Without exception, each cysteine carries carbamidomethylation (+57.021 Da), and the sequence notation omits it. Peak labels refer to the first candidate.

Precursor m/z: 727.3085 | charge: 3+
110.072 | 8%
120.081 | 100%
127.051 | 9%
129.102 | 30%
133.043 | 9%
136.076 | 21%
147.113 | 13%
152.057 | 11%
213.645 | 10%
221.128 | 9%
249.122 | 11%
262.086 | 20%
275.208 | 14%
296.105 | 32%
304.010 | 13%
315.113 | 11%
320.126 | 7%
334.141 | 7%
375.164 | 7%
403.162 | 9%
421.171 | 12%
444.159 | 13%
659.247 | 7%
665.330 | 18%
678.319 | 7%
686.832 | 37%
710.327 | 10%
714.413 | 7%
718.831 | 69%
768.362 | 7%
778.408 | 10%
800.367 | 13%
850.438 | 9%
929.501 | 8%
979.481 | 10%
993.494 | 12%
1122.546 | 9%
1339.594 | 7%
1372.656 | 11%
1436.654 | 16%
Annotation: y1 (147.113) | y2 (275.208) | y5 (665.330) | y6 (778.408) | y8 (993.494) | y9 (1122.546) | y11 (1339.594) | y12 (1436.654) | y12++ (718.831) | y13++ (800.367) | b3 (320.126) | b4 (421.171) | y1-H2O (129.102) | y6-CH4SO (714.413) | y8-CH4SO (929.501) | y12-CH4SO (1372.656) | y12-CH4SO++ (686.832) | y13-CH4SO++ (768.362) | b4-H2O (403.162) | internal FT-CO (221.128) | internal FT (249.122) | internal TC (262.086) | internal PGC (315.113) | internal PGCESQ (659.247) | imm F (120.081) | imm C(cam) (133.043) | imm Y (136.076)
Likeliest peptide: GDFTCYPGCESQINM(ox)EKK (very high)
Elemental formula: C90H138N24O33S3; Theoretical neutral mass: 2178.9020 Da; Error: +0.8 ppm; Matched intensity: 77%; Bonds covered: 11 of 17; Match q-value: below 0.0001; From protein: DJ-1 family protein (HCBAA847_1032, A0AAI8MM67); Position in protein: 117-134; Order not fixed by the main ion series: G1-F3, G8-C9, S11-Q12, N14-E16

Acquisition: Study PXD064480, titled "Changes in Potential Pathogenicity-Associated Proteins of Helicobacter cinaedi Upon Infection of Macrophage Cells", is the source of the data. This sample is of Helicobacter cinaedi CCUG 18818 = ATCC BAA-847 origin. Sample conditions: strain: ATCC BAA-847. The digestion used trypsin. Data acquired on Q Exactive HF.